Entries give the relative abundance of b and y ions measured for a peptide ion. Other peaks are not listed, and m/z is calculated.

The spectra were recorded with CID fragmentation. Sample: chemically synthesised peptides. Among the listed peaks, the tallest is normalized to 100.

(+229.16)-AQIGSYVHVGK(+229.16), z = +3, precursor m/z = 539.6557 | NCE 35
picco 301.207 int. 1 "b(1)"
picco 335.216 int. 33 "y(4)²⁺"
picco 376.276 int. 16 "y(1)"
picco 384.750 int. 5 "y(5)²⁺"
picco 429.266 int. 4 "b(2)"
picco 433.297 int. 100 "y(2)"
picco 466.282 int. 9 "y(6)²⁺"
picco 509.798 int. 3 "y(7)²⁺"
picco 532.366 int. 51 "y(3)"
picco 543.301 int. 21 "b(8)²⁺"
picco 592.835 int. 63 "b(9)²⁺"
picco 594.851 int. 2 "y(9)²⁺"
picco 599.371 int. 4 "b(4)"
picco 621.346 int. 7 "b(10)²⁺"
picco 658.880 int. 2 "y(10)²⁺"
picco 669.424 int. 27 "y(4)"
picco 686.403 int. 12 "b(5)"
picco 768.493 int. 1 "y(5)"
picco 849.467 int. 21 "b(6)"
picco 948.535 int. 47 "b(7)"

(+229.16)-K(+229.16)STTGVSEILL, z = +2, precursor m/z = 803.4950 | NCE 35
picco 516.826 int. 5 "b(6)²⁺"
picco 560.342 int. 5 "b(7)²⁺"
picco 574.345 int. 3 "y(5)"
picco 587.428 int. 3 "b(1)"
picco 624.864 int. 50 "b(8)²⁺"
picco 673.413 int. 3 "y(6)"
picco 681.406 int. 90 "b(9)²⁺"
picco 737.948 int. 100 "b(10)²⁺"
picco 775.508 int. 2 "b(3)"
picco 1032.645 int. 4 "b(6)"
picco 1119.677 int. 1 "b(7)"
picco 1248.720 int. 3 "b(8)"
picco 1361.804 int. 1 "b(9)"

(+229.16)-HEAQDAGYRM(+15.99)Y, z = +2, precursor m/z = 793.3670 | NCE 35
picco 367.229 int. 8 "b(1)"
picco 496.272 int. 15 "b(2)"
picco 629.312 int. 15 "b(9)²⁺"
picco 695.367 int. 8 "b(4)"
picco 702.830 int. 8 "b(10)²⁺"
picco 776.340 int. 62 "y(6)"
picco 810.394 int. 100 "b(5)"
picco 1090.462 int. 15 "y(9)"

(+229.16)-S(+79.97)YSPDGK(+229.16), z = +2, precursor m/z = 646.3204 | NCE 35
picco 376.276 int. 13 "y(1)"
picco 397.169 int. 11 "b(1)"
picco 433.297 int. 100 "y(2)"
picco 548.324 int. 11 "y(3)"
picco 560.232 int. 7 "b(2)"
picco 732.409 int. 15 "y(5)"
picco 744.317 int. 5 "b(4)"
picco 859.344 int. 44 "b(5)"
picco 895.472 int. 18 "y(6)"
picco 916.365 int. 4 "b(6)"

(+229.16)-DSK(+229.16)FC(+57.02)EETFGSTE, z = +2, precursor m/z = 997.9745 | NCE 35
picco 345.197 int. 42 "b(1)"
picco 393.162 int. 2 "y(4)"
picco 432.229 int. 3 "b(2)"
picco 540.230 int. 6 "y(5)"
picco 613.318 int. 46 "b(6)²⁺"
picco 641.278 int. 4 "y(6)"
picco 677.839 int. 92 "b(7)²⁺"
picco 728.363 int. 100 "b(8)²⁺"
picco 770.320 int. 4 "y(7)"
picco 782.364 int. 2 "y(11)²⁺"
picco 789.487 int. 52 "b(3)"
picco 801.897 int. 86 "b(9)²⁺"
picco 825.880 int. 1 "y(12)²⁺"
picco 873.924 int. 90 "b(11)²⁺"
picco 899.363 int. 3 "y(8)"
picco 924.448 int. 49 "b(12)²⁺"
picco 936.555 int. 17 "b(4)"
picco 1059.394 int. 2 "y(9)"
picco 1096.586 int. 4 "b(5)"
picco 1225.629 int. 12 "b(6)"
picco 1354.671 int. 13 "b(7)"
picco 1455.719 int. 6 "b(8)"
picco 1602.787 int. 2 "b(9)"
picco 1650.752 int. 6 "y(12)"

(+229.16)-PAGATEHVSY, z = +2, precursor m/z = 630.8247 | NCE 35
picco 368.182 int. 1 "y(3)"
picco 447.238 int. 100 "b(7)²⁺"
picco 496.772 int. 79 "b(8)²⁺"
picco 505.241 int. 3 "y(4)"
picco 526.319 int. 4 "b(4)"
picco 540.288 int. 33 "b(9)²⁺"
picco 735.331 int. 2 "y(6)"
picco 756.409 int. 15 "b(6)"
picco 893.468 int. 6 "b(7)"

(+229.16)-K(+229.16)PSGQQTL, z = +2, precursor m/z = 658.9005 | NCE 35
picco 361.208 int. 6 "y(3)"
picco 414.771 int. 3 "b(4)²⁺"
picco 478.800 int. 11 "b(5)²⁺"
picco 489.267 int. 2 "y(4)"
picco 542.829 int. 69 "b(6)²⁺"
picco 546.288 int. 100 "y(5)"
picco 587.428 int. 48 "b(1)"
picco 593.353 int. 70 "b(7)²⁺"
picco 633.320 int. 5 "y(6)"
picco 730.373 int. 28 "y(7)"
picco 828.534 int. 2 "b(4)"
picco 956.593 int. 7 "b(5)"
picco 1084.651 int. 2 "b(6)"

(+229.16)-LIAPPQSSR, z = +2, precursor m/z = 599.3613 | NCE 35
picco 175.119 int. 3 "y(1)"
picco 262.151 int. 1 "y(2)"
picco 343.254 int. 65 "b(1)"
picco 349.183 int. 2 "y(3)"
picco 428.238 int. 11 "y(8)²⁺"
picco 456.338 int. 66 "b(2)"
picco 477.242 int. 1 "y(4)"
picco 527.375 int. 100 "b(3)"
picco 574.294 int. 5 "y(5)"
picco 624.428 int. 6 "b(4)"
picco 671.347 int. 87 "y(6)"
picco 742.384 int. 76 "y(7)"
picco 849.540 int. 14 "b(6)"
picco 855.468 int. 90 "y(8)"
picco 936.572 int. 5 "b(7)"
picco 1023.604 int. 9 "b(8)"

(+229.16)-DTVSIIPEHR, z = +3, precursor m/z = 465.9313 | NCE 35
picco 175.119 int. 1 "y(1)"
picco 269.640 int. 22 "y(4)²⁺"
picco 312.178 int. 5 "y(2)"
picco 326.182 int. 8 "y(5)²⁺"
picco 382.724 int. 1 "y(6)²⁺"
picco 426.240 int. 2 "y(7)²⁺"
picco 441.220 int. 3 "y(3)"
picco 446.245 int. 1 "b(2)"
picco 526.298 int. 1 "y(9)²⁺"
picco 538.273 int. 100 "y(4)"
picco 545.313 int. 4 "b(3)"
picco 611.337 int. 1 "b(9)²⁺"
picco 632.345 int. 9 "b(4)"
picco 651.357 int. 6 "y(5)"
picco 745.429 int. 46 "b(5)"
picco 858.513 int. 10 "b(6)"

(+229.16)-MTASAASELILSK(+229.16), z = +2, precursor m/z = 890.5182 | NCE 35
picco 361.211 int. 29 "b(1)"
picco 376.276 int. 36 "y(1)"
picco 462.258 int. 34 "b(2)"
picco 463.308 int. 86 "y(2)"
picco 533.295 int. 36 "b(3)"
picco 576.392 int. 100 "y(3)"
picco 620.328 int. 47 "b(4)"
picco 689.476 int. 56 "y(4)"
picco 691.365 int. 59 "b(5)"
picco 762.402 int. 68 "b(6)"
picco 802.560 int. 61 "y(5)"
picco 849.434 int. 30 "b(7)"
picco 931.603 int. 26 "y(6)"
picco 978.476 int. 71 "b(8)"
picco 1018.635 int. 68 "y(7)"
picco 1089.672 int. 63 "y(8)"
picco 1091.560 int. 91 "b(9)"
picco 1160.709 int. 38 "y(9)"
picco 1204.645 int. 86 "b(10)"
picco 1247.741 int. 49 "y(10)"
picco 1317.729 int. 49 "b(11)"
picco 1318.778 int. 54 "y(11)"
picco 1404.761 int. 18 "b(12)"
picco 1419.826 int. 50 "y(12)"